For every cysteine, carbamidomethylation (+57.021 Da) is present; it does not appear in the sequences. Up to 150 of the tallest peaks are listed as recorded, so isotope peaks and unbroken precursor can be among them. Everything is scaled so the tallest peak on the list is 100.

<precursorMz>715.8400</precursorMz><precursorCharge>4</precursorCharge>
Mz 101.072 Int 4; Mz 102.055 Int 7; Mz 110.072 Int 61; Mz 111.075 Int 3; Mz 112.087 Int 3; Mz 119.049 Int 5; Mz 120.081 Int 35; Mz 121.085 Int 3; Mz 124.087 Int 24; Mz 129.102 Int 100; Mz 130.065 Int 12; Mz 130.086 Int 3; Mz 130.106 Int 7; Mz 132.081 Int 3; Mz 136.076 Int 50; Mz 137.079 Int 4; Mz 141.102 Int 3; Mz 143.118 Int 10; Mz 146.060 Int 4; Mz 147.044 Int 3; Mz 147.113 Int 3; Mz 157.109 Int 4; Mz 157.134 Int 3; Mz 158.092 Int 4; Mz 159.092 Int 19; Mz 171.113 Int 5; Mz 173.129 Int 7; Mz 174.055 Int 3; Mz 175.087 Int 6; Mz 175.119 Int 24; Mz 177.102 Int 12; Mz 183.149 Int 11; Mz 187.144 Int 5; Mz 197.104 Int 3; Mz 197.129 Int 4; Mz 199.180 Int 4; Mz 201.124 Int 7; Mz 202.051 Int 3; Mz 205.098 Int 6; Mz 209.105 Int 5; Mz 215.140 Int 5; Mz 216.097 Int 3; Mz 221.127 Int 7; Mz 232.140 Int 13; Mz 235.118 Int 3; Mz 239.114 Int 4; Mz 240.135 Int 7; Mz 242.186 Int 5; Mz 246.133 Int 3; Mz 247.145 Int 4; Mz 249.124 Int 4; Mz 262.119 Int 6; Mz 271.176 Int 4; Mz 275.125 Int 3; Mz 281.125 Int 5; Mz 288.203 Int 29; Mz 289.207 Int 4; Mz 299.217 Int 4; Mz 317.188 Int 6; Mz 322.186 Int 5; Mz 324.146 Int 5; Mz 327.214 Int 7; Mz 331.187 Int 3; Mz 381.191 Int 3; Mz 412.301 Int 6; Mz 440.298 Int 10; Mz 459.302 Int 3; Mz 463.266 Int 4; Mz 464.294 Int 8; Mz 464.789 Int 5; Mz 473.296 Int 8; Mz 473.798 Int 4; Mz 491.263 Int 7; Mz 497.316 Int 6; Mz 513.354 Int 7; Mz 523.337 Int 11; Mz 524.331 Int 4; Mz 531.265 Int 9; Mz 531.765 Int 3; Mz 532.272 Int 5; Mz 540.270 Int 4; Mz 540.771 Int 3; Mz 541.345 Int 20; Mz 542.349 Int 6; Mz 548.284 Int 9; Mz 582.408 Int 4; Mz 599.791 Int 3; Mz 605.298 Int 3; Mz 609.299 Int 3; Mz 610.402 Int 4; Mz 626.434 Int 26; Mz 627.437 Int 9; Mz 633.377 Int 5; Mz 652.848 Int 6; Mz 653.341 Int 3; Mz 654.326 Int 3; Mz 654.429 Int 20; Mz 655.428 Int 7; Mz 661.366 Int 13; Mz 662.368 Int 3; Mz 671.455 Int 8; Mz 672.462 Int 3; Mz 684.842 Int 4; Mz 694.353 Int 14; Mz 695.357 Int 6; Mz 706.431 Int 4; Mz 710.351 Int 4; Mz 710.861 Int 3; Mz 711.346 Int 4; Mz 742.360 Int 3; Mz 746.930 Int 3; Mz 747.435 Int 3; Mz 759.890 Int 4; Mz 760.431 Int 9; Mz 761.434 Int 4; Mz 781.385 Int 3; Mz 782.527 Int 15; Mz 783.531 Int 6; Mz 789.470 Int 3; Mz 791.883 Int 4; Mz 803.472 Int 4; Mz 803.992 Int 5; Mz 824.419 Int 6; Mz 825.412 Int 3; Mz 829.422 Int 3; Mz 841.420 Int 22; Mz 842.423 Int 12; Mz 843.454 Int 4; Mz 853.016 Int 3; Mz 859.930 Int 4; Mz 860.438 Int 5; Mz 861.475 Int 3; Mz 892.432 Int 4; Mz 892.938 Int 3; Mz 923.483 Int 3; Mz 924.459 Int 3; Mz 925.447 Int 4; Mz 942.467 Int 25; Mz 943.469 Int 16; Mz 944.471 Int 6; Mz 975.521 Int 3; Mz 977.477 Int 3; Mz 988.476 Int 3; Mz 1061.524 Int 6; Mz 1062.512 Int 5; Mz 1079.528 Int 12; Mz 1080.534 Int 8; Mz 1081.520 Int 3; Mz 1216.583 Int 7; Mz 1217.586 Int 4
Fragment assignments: 175.12 = y1+ +R | 288.20 = y2+ +L | 694.35 = y5+ +YNE | 841.42 = y6+ +F | 942.47 = y7+ +T | 1079.53 = y8+ +H | 540.27 = y8++ | 1216.58 = y9+ +H | 157.11 = y1-H2O+ | 158.09 = y1-NH3+ | 271.18 = y2-NH3+ | 924.46 = y7-H2O+ | 925.45 = y7-NH3+ | 1061.52 = y8-H2O+ | 531.27 = y8-H2O++ | 599.79 = y9-H2O++ | 710.35 = b6-NH3+ | 711.35 = precursor-H2O++++ | 102.06 = imm. E | 110.07 = imm. H | 112.09 = imm. R-NH3 | 120.08 = imm. F | 136.08 = imm. Y | 159.09 = imm. W | 111.08 = imm. H isotope | 121.09 = imm. F isotope | 137.08 = imm. Y isotope | 289.21 = y2+ isotope | 531.77 = y8-H2O++ isotope | 540.77 = y8++ isotope | 695.36 = y5+ isotope | 842.42 = y6+ isotope | 943.47 = y7+ isotope | 944.47 = y7+ 2nd isotope | 1080.53 = y8+ isotope | 1217.59 = y9+ isotope
Possible peptides:
1. [+42.0106]-GIITNWDDMEKIWHHTFYNELR [good, 90%]
Modified residues: acetylation on the N-terminus
Chemical formula: C131H186N34O37S
Monoisotopic mass: 2859.3439 Da
Precursor mass error: -4.5 ppm
Matched intensity: 37%
Bond coverage: 7 of 21
Measured neutral mass: 2859.331 Da
Stretches of unproven order: G1-W13, Y18-E20

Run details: Derived from Homo sapiens. Sample details: material: fibroblast cells; treatment: interleukin 1-beta; extract: nuclear protein fraction; method: data-dependent LC-MS/MS, Q Exactive, label-free. Frag. method: HCD.